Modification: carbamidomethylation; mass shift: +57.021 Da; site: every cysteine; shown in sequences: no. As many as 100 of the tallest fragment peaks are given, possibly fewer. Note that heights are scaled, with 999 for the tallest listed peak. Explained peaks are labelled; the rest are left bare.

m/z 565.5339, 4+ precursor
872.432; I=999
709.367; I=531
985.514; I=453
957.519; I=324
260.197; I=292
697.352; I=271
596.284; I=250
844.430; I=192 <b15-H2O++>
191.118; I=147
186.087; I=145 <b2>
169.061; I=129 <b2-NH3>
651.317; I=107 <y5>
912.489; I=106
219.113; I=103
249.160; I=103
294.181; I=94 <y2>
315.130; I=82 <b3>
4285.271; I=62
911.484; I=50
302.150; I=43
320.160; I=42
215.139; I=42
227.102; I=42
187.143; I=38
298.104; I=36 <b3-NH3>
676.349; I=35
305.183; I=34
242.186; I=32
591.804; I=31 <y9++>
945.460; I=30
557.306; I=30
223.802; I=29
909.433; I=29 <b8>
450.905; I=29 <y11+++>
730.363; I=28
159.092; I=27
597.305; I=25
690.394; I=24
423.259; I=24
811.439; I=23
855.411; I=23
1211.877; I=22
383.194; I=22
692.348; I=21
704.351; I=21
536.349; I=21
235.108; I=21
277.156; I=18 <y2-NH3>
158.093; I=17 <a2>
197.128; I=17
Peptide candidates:
1. ANEIMGRHPAFLRDPEMFK (0.90)
Modified residues: none
Calculated monoisotopic mass: 2258.1089 Da
Bonds covered: 6 of 18
Protein: Putative beta-lactamase domain protein (NVIE_022450, A0A060HSR7)
Measured neutral mass: 2258.106 Da
Residues whose order the peaks leave open: A1-N2, I4-H8, P9-A10, F11-D14, P15-M17, F18-K19

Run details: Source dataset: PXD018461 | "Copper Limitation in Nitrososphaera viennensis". The specimen is from Nitrososphaera viennensis EN76. Peptides were produced with trypsin as the protease. Analysis was carried out on Q Exactive Plus. Multiply charged fragments may be listed at their singly charged m/z, since the data were charge-deconvoluted.